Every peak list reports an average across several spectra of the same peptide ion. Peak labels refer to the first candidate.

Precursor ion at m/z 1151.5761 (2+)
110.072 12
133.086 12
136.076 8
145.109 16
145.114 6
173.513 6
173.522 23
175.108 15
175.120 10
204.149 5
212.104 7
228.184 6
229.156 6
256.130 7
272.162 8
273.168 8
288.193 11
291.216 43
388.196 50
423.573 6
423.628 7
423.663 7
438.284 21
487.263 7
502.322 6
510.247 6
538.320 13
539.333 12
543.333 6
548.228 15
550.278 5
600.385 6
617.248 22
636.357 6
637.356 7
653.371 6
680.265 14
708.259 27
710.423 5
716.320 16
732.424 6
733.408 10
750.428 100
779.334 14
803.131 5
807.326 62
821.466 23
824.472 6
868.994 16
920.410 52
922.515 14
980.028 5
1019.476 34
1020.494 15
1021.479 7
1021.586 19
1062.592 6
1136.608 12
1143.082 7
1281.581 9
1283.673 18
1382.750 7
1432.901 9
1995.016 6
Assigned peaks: 145.109 [tag ion] | 212.104 [int(PN)] | 272.162 [int(VTA)] | 273.168 [b2+] | 291.216 [y1+] | 388.196 [b3+] | 438.284 [y2+] | 539.333 [y3+] | 548.228 [b4+] | 653.371 [y4+] | 680.265 [a5+] | 708.259 [b5+] | 732.424 [y5-H2O+] | 733.408 [y5-NH3+] | 750.428 [y5+] | 779.334 [a6+] | 807.326 [b6+] | 821.466 [y6+] | 920.410 [b7+] | 922.515 [y7+] | 1019.476 [b8+] | 1020.494 [b8+ M+1] | 1021.586 [y8+] | 1136.608 [y9+] | 1281.581 [b10+] | 1283.673 [y10+] | 1382.750 [y11+]
Rank 1: [iTRAQ4plex]-GADC[Carbamidomethyl]C[Carbamidomethyl]VLVFDVTAPNTFK[iTRAQ4plex]
Certainty: 99%
Other candidates: none found
Mods: an iTRAQ 4-plex tag on the N-terminus, carbamidomethylation on C4, carbamidomethylation on C5 and an iTRAQ 4-plex tag on K18; Cleavages seen: 16 of 17; Order taken from the database: G1-A2

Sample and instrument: The sample derives from Plasmodium falciparum. Peptides were fragmented with HCD.